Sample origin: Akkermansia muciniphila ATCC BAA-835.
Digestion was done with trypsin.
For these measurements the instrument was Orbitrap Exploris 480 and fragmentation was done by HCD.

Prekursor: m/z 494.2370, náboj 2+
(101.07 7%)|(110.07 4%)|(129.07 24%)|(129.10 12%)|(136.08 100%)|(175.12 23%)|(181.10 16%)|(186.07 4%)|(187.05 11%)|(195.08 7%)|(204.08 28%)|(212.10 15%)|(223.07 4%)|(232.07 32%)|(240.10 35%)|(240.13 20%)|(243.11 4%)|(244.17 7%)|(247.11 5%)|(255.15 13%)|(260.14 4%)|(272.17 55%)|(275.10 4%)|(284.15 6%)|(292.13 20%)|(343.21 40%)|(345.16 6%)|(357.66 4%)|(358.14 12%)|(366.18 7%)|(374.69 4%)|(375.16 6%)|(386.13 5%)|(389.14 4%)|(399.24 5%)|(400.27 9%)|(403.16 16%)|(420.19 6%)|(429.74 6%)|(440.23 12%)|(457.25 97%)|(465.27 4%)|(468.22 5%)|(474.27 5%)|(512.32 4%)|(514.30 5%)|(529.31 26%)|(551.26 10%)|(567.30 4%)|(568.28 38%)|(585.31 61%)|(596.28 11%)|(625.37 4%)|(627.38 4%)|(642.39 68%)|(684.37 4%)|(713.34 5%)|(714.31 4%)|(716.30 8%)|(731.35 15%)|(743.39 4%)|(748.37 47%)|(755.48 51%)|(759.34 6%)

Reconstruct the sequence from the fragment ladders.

The precursor sits at m/z 494.2370 with charge 2+, so the neutral mass is 986.459 Da.

The y ladder begins at 19.018 (water plus a proton) and is read from the C-terminus:
y1 175.12: +156.10 = R
y2 272.17: +97.05 = P
y3 343.21: +71.04 = A
y4 457.25: +114.04 = N
y5 585.31: +128.06 = Q
y6 748.37: +163.06 = Y
Intact peptide (MH+) less the final y ion: 239.10 = a stretch that the mass alone does not identify

Start at 1.007 (a proton) and follow the b series from the N-terminus:
b? 240.10: +239.09 = a stretch that the mass alone does not identify
b? 403.16: +163.06 = Y
b? 716.30: +313.14 = a stretch that the mass alone does not identify
Delta mass, final b ion to full peptide (MH+ minus water): 253.16 = a gap, perhaps P + R

From these steps alone: <239.09>YQNAPR.

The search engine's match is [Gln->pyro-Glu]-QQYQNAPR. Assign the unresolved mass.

239.09: [Gln->pyro-Glu]-QQ, 239.091 by calculation
The whole peptide comes to 986.457 Da, against 986.459 measured.

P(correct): 0.99
Fragment ions: imm. Q at 101.07 | imm. Y at 136.08 | y1+ at 175.12 | a2+ at 212.10 | b2-NH3+ at 223.07 | b2+ at 240.10 | internal QN at 243.11 | y2-NH3+ at 255.15 | y2+ at 272.17 | internal QY at 292.13 | y3+ at 343.21 | y6-NH3++ at 366.18 | y6++ at 374.69 | a3+ at 375.16 | b3-NH3+ at 386.13 | b3+ at 403.16 | internal QYQ at 420.19 | y4-NH3+ at 440.23 | y4+ at 457.25 | y5-NH3+ at 568.28 | y5+ at 585.31 | b6+ at 716.30 | y6-NH3+ at 731.35 | y6+ at 748.37